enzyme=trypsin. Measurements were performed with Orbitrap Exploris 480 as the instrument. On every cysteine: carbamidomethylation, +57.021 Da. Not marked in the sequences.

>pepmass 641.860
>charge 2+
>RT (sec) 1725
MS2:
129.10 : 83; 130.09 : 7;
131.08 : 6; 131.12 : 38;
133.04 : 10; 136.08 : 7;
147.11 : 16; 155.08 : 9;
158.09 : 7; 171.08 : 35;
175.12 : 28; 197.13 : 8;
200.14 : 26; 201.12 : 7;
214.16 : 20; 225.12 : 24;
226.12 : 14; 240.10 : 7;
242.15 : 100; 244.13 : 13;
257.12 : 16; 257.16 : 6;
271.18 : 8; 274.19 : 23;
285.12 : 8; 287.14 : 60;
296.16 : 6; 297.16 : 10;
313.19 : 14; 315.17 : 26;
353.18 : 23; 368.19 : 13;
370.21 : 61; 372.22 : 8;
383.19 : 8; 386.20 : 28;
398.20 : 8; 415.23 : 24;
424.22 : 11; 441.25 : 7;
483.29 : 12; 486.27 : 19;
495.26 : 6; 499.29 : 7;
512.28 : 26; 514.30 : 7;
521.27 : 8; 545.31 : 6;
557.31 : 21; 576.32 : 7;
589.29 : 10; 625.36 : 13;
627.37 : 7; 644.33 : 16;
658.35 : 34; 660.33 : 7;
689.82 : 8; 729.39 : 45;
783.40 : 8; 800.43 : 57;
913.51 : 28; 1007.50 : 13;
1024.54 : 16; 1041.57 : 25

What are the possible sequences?
LQQLAATAAKPGN
Probability: 99%
Competing matches: none

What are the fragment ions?
155.08 int(PG); 200.14 int(AK); 214.16 a2; 225.12 b2-NH3; 226.12 int(AAT-H2O); 242.15 b2; 244.13 int(AAT); 257.12 int(QQ); 271.18 int(AAK); 287.14 y3; 313.19 int(QLA); 315.17 int(AATA); 353.18 b3-NH3; 370.21 b3; 372.22 int(TAAK); 415.23 y4; 441.25 int(QQLA); 483.29 b4; 486.27 y5; 512.28 y11-H2O++; 557.31 y6; 576.32 y12-H2O++; 625.36 b6; 658.35 y7; 729.39 y8; 783.40 y9-NH3; 800.43 y9; 913.51 y10; 1024.54 y11-NH3; 1041.57 y11

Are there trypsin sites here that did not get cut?
Zero.